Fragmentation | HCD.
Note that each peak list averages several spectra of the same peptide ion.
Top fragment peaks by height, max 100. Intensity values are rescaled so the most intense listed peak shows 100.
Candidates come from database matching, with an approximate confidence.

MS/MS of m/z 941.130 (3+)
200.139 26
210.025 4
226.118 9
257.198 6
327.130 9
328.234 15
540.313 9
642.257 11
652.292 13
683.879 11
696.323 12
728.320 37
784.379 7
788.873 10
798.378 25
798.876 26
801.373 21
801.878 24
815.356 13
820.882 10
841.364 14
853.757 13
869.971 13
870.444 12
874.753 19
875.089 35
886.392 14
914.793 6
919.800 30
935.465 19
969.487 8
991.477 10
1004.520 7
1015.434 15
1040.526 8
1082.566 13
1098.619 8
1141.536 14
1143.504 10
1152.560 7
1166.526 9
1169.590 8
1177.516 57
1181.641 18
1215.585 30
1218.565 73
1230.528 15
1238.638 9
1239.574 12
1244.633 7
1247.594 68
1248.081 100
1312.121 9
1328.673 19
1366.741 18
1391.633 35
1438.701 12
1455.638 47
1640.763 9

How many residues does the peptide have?
It has 24 residues.

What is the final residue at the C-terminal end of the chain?
Arginine [R].

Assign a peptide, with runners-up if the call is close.
AKKPDNWEIVGKPQSQEAYGC[+57.0215]M[+15.9949]LR [very high, 99%]

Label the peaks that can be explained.
b(2) (200.139) | internal PDN (327.130) | b(3) (328.234) | b(5) (540.313) | internal PDNWE (642.257) | y(5) (652.292) | b(12) 2+ (683.879) | y(12)-CH4SO 2+ (696.323) | y(12) 2+ (728.320) | y(14)-CH4SO 2+ (788.873) | y(6) (815.356) | y(14) 2+ (820.882) | y(22) 3+ (874.753) | y(22) 3+ isotope (875.089) | y(7) (886.392) | precursor-CH4SO 3+ (919.800) | precursor-NH3 3+ (935.465) | b(8) (969.487) | y(17) 2+ (991.477) | y(8) (1015.434) | b(9) (1082.566) | y(19) 2+ (1141.536) | y(9) (1143.504) | y(10)-CH4SO (1166.526) | b(10) (1181.641) | y(21)-CH4SO 2+ (1215.585) | y(10) (1230.528) | b(11) (1238.638) | y(21) 2+ (1247.594) | y(21) 2+ isotope (1248.081) | b(12) (1366.741) | y(12)-CH4SO (1391.633) | y(12) (1455.638) | y(14) (1640.763)